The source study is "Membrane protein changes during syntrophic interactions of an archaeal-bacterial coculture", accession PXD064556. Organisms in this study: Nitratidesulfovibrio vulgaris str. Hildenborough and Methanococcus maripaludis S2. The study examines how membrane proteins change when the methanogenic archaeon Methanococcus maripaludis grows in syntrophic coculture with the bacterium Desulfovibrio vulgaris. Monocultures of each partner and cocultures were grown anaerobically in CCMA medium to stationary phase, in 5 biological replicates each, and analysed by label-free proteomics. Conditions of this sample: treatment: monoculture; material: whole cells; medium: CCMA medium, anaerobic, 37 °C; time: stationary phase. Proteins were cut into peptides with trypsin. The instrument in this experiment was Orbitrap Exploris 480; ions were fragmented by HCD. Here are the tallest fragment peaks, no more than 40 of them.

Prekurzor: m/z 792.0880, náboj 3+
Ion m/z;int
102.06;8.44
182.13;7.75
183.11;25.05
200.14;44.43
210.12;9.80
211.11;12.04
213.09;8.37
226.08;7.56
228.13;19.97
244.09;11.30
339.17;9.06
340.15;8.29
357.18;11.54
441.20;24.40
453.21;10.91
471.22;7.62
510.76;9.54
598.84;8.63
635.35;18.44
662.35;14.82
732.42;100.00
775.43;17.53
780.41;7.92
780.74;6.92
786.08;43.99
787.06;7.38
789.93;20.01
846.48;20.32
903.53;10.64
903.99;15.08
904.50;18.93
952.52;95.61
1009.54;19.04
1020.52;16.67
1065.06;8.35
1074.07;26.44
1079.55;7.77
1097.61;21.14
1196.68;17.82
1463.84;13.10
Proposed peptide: QVENPDLDPAVVGHKIASSLER
Estimated confidence: 99%
Runners-up: -
PTMs: none; Elemental formula: C102H168N30O35; Theoretical neutral mass: 2373.2288 Da; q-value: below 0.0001; Species: Methanococcus maripaludis; Order not shown by the fragments: Q1-V2, P9-V11, G13-H14, A17-R22
Fragment assignments: immonium E at 102.06, a2 at 200.14, b2-H2O at 210.12, b2-NH3 at 211.11, internal-PD at 213.09, internal-EN-H2O at 226.08, b2 at 228.13, internal-EN at 244.09, b3-H2O at 339.17, b3-NH3 at 340.15, b3 at 357.18, internal-PDLD at 441.20, b4-H2O at 453.21, b4 at 471.22, y11 2+ at 598.84, y6 at 662.35, y14 2+ at 732.42, y7 at 775.43, p-H2O 3+ at 786.08, y15 2+ at 789.93, y16 2+ at 846.48, y8 at 903.53, y17 2+ at 903.99, y17 2+ isotope at 904.50, y18 2+ at 952.52, y19 2+ at 1009.54, y20-H2O 2+ at 1065.06, y20 2+ at 1074.07, y10 at 1097.61, y11 at 1196.68, y14 at 1463.84